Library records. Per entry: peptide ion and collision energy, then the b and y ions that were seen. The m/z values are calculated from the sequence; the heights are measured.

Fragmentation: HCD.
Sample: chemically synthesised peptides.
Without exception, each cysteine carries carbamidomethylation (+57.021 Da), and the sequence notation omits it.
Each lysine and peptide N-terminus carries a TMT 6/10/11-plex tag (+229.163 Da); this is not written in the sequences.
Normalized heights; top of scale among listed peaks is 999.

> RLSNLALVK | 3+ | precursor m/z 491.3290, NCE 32
1) '442.779' '999' "b6²⁺"
2) '475.344' '979' "y2"
3) '376.276' '779' "y1"
4) '499.321' '729' "b7²⁺"
5) '588.428' '639' "y3"
6) '407.261' '410' "b5²⁺"
7) '350.719' '260' "b4²⁺"
8) '548.856' '170' "b8²⁺"
9) '884.552' '140' "b6"
10) '997.636' '70' "b7"
11) '700.430' '60' "b4"
12) '813.514' '50' "b5"
13) '772.549' '40' "y5"
14) '193.639' '30' "b1²⁺"
15) '238.176' '30' "y2²⁺"
16) '293.697' '30' "b3²⁺"
17) '294.718' '30' "y3²⁺"
18) '250.181' '20' "b2²⁺"
19) '386.271' '20' "b1"
20) '1096.704' '20' "b8"
21) '586.387' '10' "b3"
22) '886.592' '10' "y6"

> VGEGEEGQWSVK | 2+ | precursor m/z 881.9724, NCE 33
1) '376.276' '999' "y1"
2) '329.239' '589' "b1"
3) '562.376' '480' "y3"
4) '515.303' '440' "b3"
5) '830.409' '320' "b6"
6) '475.344' '310' "y2"
7) '748.456' '310' "y4"
8) '1015.489' '300' "b8"
9) '933.536' '280' "y6"
10) '701.367' '260' "b5"
11) '1434.706' '250' "y11"
12) '1248.642' '180' "y9"
13) '1288.601' '160' "b10"
14) '386.260' '150' "b2"
15) '1062.578' '150' "y7"
16) '1201.569' '150' "b9"
17) '887.431' '120' "b7"
18) '1387.669' '120' "b11"
19) '572.324' '90' "b4"
20) '876.514' '70' "y5"
21) '1191.621' '40' "y8"
22) '1377.685' '40' "y10"
23) '717.857' '20' "y11²⁺"

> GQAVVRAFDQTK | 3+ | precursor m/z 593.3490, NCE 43
1) '486.287' '999' "b3"
2) '585.356' '809' "b4"
3) '415.250' '589' "b2"
4) '376.276' '420' "y1"
5) '587.333' '300' "b9²⁺"
6) '684.424' '260' "b5"
7) '477.323' '240' "y2"
8) '287.192' '200' "b1"
9) '605.382' '190' "y3"
10) '420.766' '90' "b6²⁺"
11) '720.409' '90' "y4"
12) '938.514' '60' "y6"

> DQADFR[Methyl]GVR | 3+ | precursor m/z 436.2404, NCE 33
1) '324.701' '999' "y5²⁺"
2) '659.320' '290' "b4"
3) '345.197' '60' "b1"
4) '175.119' '40' "y1"
5) '331.209' '40' "y3"
6) '473.256' '40' "b2"
7) '481.762' '40' "y8²⁺"
8) '544.293' '20' "b3"
9) '566.801' '10' "b8²⁺"

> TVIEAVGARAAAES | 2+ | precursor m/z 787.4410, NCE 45
1) '331.218' '999' "b1"
2) '430.286' '699' "b2"
3) '672.413' '659' "b4"
4) '743.450' '659' "b5"
5) '543.370' '330' "b3"
6) '842.518' '200' "b6"
7) '902.469' '200' "y10"
8) '899.540' '130' "b7"
9) '732.363' '80' "y8"
10) '1144.596' '80' "y12"
11) '1031.512' '70' "y11"
12) '563.843' '50' "b9²⁺"
13) '604.305' '50' "y6"
14) '831.432' '50' "y9"
15) '970.577' '50' "b8"
16) '1243.664' '40' "y13"
17) '106.050' '30' "y1"
18) '675.342' '30' "y7"
19) '235.092' '20' "y2"
20) '634.880' '20' "b11²⁺"
21) '306.130' '10' "y3"

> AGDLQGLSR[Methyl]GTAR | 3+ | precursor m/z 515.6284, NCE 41
1) '473.256' '999' "b3"
2) '536.815' '400' "y10²⁺"
3) '175.119' '330' "y1"
4) '586.340' '270' "b4"
5) '404.225' '240' "y4"
6) '771.420' '220' "b6"
7) '714.398' '100' "b5"
8) '685.883' '90' "b12²⁺"
9) '622.839' '80' "y12²⁺"
10) '650.365' '80' "b11²⁺"
11) '301.207' '60' "b1"
12) '358.229' '50' "b2"
13) '246.156' '40' "y2"
14) '347.204' '40' "y3"
15) '480.273' '40' "y9²⁺"
16) '884.504' '40' "b7"
17) '416.243' '30' "y8²⁺"
18) '331.191' '20' "y6²⁺"
19) '571.330' '10' "b9²⁺"
20) '594.328' '10' "y11²⁺"

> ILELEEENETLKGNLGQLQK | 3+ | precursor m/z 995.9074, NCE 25
1) '950.538' '999' "b12²⁺"
2) '951.065' '999' "y13²⁺"
3) '1086.647' '599' "y8"
4) '1092.612' '599' "b15²⁺"
5) '1201.171' '599' "y17²⁺"
6) '1322.234' '599' "y19²⁺"
7) '343.254' '400' "b1"
8) '376.276' '400' "y1"
9) '585.381' '400' "b3"
10) '722.456' '400' "y9²⁺"
11) '802.498' '400' "y5"
12) '829.522' '400' "y11²⁺"
13) '1036.070' '400' "b14²⁺"
14) '1080.107' '400' "y15²⁺"
15) '1144.629' '400' "y16²⁺"
16) '1185.152' '400' "b17²⁺"
17) '1265.692' '400' "y18²⁺"
18) '1305.723' '400' "b19²⁺"
19) '456.338' '200' "b2"
20) '504.334' '200' "y2"
21) '617.418' '200' "y3"
22) '827.508' '200' "b5"
23) '956.550' '200' "b6"
24) '979.048' '200' "b13²⁺"
25) '1015.586' '200' "y14²⁺"
26) '1241.694' '200' "b18²⁺"

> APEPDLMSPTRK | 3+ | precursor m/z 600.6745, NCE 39
1) '531.321' '999' "y7²⁺"
2) '750.408' '739' "y11²⁺"
3) '301.207' '629' "b1"
4) '637.360' '589' "y9²⁺"
5) '739.382' '559' "b5"
6) '527.303' '310' "b3"
7) '376.276' '230' "y1"
8) '852.466' '130' "b6"
9) '365.742' '60' "y4²⁺"
10) '474.779' '60' "y6²⁺"
11) '817.509' '60' "y5"
12) '1273.714' '60' "y9"
13) '701.882' '50' "y10²⁺"
14) '730.477' '50' "y4"
15) '948.550' '50' "y6"
16) '409.258' '40' "y5²⁺"
17) '983.507' '30' "b7"
18) '1061.634' '30' "y7"
19) '398.260' '20' "b2"
20) '588.834' '20' "y8²⁺"
21) '712.874' '20' "b11²⁺"
22) '1070.539' '20' "b8"
23) '1176.661' '10' "y8"

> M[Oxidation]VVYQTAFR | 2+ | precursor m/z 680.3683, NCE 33
1) '175.119' '999' "y1"
2) '377.206' '310' "b1"
3) '983.531' '220' "y8"
4) '575.342' '210' "b3"
5) '884.462' '180' "y7"
6) '785.394' '150' "y6"
7) '476.274' '140' "b2"
8) '393.224' '120' "y3"
9) '322.187' '90' "y2"
10) '622.331' '90' "y5"
11) '494.272' '80' "y4"
12) '738.406' '80' "b4"
13) '967.512' '60' "b6"
14) '866.464' '40' "b5"
15) '1038.549' '30' "b7"
16) '1185.618' '10' "b8"

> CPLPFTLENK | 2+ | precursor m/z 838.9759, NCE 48
1) '390.201' '999' "b1"
2) '376.276' '230' "y1"
3) '490.319' '220' "y2"
4) '487.254' '190' "b2"
5) '600.338' '180' "b3"
6) '619.361' '110' "y3"
7) '732.445' '60' "y4"
8) '833.493' '40' "y5"
9) '1077.614' '30' "y7"
10) '844.459' '20' "b5"
11) '980.561' '20' "y6"
12) '945.507' '10' "b6"

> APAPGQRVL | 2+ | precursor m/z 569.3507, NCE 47
1) '301.207' '999' "b1"
2) '469.297' '969' "b3"
3) '231.170' '280' "y2"
4) '837.494' '250' "y8"
5) '398.260' '210' "b2"
6) '669.404' '210' "y6"
7) '623.371' '130' "b5"
8) '387.271' '80' "y3"
9) '454.269' '70' "b7²⁺"
10) '751.430' '60' "b6"
11) '572.352' '50' "y5"
12) '740.441' '50' "y7"
13) '335.206' '40' "y6²⁺"
14) '132.102' '30' "y1"
15) '515.330' '30' "y4"

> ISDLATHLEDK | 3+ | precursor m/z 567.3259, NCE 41
1) '545.313' '999' "b3"
2) '620.345' '699' "y3"
3) '729.434' '699' "b5"
4) '376.276' '599' "y1"
5) '733.429' '559' "y4"
6) '658.397' '519' "b4"
7) '830.482' '420' "b6"
8) '491.303' '320' "y2"
9) '343.254' '190' "b1"
10) '435.748' '90' "y5²⁺"
11) '870.488' '80' "y5"
12) '430.286' '70' "b2"
13) '484.274' '50' "b7²⁺"
14) '578.332' '20' "y8²⁺"
15) '605.337' '20' "b9²⁺"
16) '967.541' '20' "b7"
17) '971.536' '20' "y6"
18) '1042.573' '20' "y7"
19) '367.218' '10' "y4²⁺"